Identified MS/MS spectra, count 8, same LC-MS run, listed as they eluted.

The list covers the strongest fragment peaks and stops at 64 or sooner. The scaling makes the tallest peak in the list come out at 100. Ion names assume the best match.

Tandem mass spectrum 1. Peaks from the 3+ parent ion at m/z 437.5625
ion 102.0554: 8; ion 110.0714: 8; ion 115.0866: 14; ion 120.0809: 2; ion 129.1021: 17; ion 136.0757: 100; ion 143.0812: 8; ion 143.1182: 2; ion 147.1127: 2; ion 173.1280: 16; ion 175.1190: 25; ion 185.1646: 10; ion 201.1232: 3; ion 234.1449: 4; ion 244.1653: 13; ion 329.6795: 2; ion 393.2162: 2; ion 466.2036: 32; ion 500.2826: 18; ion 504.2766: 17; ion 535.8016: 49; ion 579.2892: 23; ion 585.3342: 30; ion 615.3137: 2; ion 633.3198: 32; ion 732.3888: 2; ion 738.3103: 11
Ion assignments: 102.0554 = immonium E; 110.0714 = immonium H; 175.1190 = y(1); 466.2036 = b(4); 504.2766 = y(4); 579.2892 = b(5); 615.3137 = y(5)-H2O; 633.3198 = y(5); 732.3888 = y(6)
Assignment: HAQELVESLER
Probability: 99%
Close rivals: n/a
Elemental formula: C55H91N17O20

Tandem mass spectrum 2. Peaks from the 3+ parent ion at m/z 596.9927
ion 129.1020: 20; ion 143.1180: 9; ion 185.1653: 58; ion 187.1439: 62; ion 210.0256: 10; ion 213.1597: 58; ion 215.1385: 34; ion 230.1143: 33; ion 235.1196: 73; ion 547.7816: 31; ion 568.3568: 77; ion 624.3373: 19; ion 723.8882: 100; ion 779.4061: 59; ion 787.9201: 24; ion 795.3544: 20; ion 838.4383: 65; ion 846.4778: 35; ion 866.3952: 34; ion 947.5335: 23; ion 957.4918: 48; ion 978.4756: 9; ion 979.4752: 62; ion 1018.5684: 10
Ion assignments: 129.1020 = y(1)-H2O; 187.1439 = a(2); 215.1385 = b(2); 230.1143 = int(TQ); 624.3373 = y(11)++; 723.8882 = y(13)++; 779.4061 = y(14)-NH3++; 787.9201 = y(14)++; 838.4383 = y(15)++; 846.4778 = y(7); 947.5335 = y(8); 1018.5684 = y(9)
Assignment: ITQAQTQATGPLRFEK
Probability: 90%
Close rivals: n/a
Elemental formula: C78H129N23O25

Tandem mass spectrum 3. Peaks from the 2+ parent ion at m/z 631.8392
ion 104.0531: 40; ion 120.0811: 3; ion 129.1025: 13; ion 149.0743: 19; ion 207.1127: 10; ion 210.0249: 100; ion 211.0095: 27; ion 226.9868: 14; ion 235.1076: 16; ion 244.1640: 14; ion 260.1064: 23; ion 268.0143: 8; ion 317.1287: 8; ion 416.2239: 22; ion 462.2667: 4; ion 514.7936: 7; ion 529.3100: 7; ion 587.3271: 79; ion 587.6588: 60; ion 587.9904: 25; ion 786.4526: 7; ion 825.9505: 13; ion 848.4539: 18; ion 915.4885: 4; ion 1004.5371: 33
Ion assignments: 120.0811 = immonium F; 207.1127 = a(2); 235.1076 = b(2); 416.2239 = y(4); 514.7936 = y(9)++; 529.3100 = y(5); 786.4526 = y(7); 915.4885 = y(8)
Assignment: SFLEEKLPGSR
Probability: 90%
Close rivals: n/a
Elemental formula: C56H91N15O18

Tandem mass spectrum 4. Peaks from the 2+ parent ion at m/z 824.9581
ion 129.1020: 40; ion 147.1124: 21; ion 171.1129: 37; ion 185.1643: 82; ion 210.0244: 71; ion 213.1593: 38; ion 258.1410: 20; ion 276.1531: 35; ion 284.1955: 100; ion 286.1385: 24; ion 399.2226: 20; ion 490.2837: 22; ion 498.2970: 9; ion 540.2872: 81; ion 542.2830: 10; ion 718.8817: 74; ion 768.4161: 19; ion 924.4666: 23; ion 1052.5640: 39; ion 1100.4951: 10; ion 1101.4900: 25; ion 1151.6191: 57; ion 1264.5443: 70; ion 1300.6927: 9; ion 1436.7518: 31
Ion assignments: 129.1020 = y(1)-H2O; 147.1124 = y(1); 185.1643 = a(2); 213.1593 = b(2); 258.1410 = y(2)-H2O; 276.1531 = y(2); 286.1385 = int(VGE); 399.2226 = b(4); 490.2837 = y(4); 498.2970 = b(5); 718.8817 = y(13)++; 768.4161 = y(14)++; 924.4666 = y(8); 1052.5640 = y(9); 1151.6191 = y(10); 1436.7518 = y(13)
Assignment: IVGEVVKDGYVTIEK
Probability: 99%
Close rivals: n/a
Elemental formula: C75H125N17O24

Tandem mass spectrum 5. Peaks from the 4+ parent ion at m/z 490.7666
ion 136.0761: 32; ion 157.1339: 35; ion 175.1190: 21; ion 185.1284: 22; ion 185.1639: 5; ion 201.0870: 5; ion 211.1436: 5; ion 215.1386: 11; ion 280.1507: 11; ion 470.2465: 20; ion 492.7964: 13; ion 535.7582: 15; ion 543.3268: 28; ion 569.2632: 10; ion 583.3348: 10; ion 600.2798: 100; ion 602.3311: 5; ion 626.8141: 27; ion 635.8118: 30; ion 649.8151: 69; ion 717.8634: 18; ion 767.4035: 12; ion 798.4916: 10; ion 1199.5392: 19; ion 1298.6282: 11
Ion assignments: 157.1339 = a(2); 175.1190 = y(1); 185.1284 = b(2); 470.2465 = y(4); 583.3348 = y(5); 602.3311 = y(10)++; 717.8634 = y(12)++; 767.4035 = y(13)++
Assignment: LAELVC(cam)AHEQILLHGTR
Probability: 90%
Close rivals: n/a
Elemental formula: C85H142N26O25S

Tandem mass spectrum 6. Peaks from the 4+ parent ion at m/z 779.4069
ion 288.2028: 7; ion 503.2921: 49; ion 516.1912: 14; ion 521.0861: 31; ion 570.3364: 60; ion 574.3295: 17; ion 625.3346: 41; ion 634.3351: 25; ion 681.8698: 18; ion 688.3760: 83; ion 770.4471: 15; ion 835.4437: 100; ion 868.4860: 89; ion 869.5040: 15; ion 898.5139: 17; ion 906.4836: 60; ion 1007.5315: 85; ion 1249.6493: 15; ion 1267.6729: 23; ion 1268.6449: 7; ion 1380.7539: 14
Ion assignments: 288.2028 = y(2); 503.2921 = y(4); 574.3295 = y(5); 625.3346 = b(12)-H2O++; 634.3351 = b(12)++; 681.8698 = b(13)-H2O++; 688.3760 = y(6); 835.4437 = y(7); 868.4860 = b(7); 906.4836 = y(8); 1007.5315 = y(9); 1249.6493 = b(12)-H2O; 1267.6729 = b(12); 1380.7539 = b(13)
Assignment: LINRLEEPSGGTIIVDGEDVTAFNASQLR
Probability: 90%
Close rivals: n/a
Elemental formula: C134H220N38O47

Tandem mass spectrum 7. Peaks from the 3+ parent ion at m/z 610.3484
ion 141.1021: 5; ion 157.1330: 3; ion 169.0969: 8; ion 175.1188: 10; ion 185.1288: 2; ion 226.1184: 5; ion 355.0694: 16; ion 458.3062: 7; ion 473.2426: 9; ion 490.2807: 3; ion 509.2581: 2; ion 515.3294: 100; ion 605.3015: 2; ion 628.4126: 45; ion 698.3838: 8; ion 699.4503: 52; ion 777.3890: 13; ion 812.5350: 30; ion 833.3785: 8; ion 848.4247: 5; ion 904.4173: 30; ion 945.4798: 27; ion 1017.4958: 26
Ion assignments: 157.1330 = int(AI-CO); 175.1188 = y(1); 185.1288 = int(AI); 458.3062 = y(4); 515.3294 = y(5); 628.4126 = y(6); 699.4503 = y(7); 812.5350 = y(8); 833.3785 = b(8); 904.4173 = b(9); 1017.4958 = b(10)
Assignment: VAQQGAYDAIIALGAVIR
Probability: 90%
Close rivals: n/a
Elemental formula: C82H137N23O24
Further peaks fit a co-eluting peptide: WADLVLIAPATADLMAR, charge 3, m/z 609.66; its peaks: 490.2807 = y(4); 698.3838 = b(6); 777.3890 = y(7); 848.4247 = y(8); 945.4798 = y(9)

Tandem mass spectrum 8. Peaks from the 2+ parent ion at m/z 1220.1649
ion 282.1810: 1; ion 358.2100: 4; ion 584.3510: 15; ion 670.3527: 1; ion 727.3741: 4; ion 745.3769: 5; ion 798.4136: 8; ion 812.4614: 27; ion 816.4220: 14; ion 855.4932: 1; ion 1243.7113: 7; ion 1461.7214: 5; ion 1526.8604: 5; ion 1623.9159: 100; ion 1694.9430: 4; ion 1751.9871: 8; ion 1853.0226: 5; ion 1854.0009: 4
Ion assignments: 282.1810 = b(3); 358.2100 = int(PIF); 584.3510 = y(5); 670.3527 = b(7)-H2O; 727.3741 = b(8)-H2O; 745.3769 = b(8); 798.4136 = b(9)-H2O; 812.4614 = y(16)++; 816.4220 = b(9); 855.4932 = y(8); 1243.7113 = y(12); 1526.8604 = y(15); 1623.9159 = y(16); 1694.9430 = y(17); 1751.9871 = y(18); 1853.0226 = y(19)
Assignment: APIFSATGAPPSVFAGLSALPAQLR
Probability: 90%
Close rivals: n/a
Elemental formula: C113H179N29O31

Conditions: Taxon: Pseudomonas putida KT2440. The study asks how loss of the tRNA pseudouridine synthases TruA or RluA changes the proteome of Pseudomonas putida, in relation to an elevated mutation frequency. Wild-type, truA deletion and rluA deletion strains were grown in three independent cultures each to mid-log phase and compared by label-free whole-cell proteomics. Recorded for this sample: strain: PaW85 (KT2440 isogenic); material: whole cells; genotype: rluA deletion; medium: M9 glucose + casamino acids; time: mid-log phase. Proteins were digested with trypsin. Instrument of acquisition: LTQ Orbitrap XL.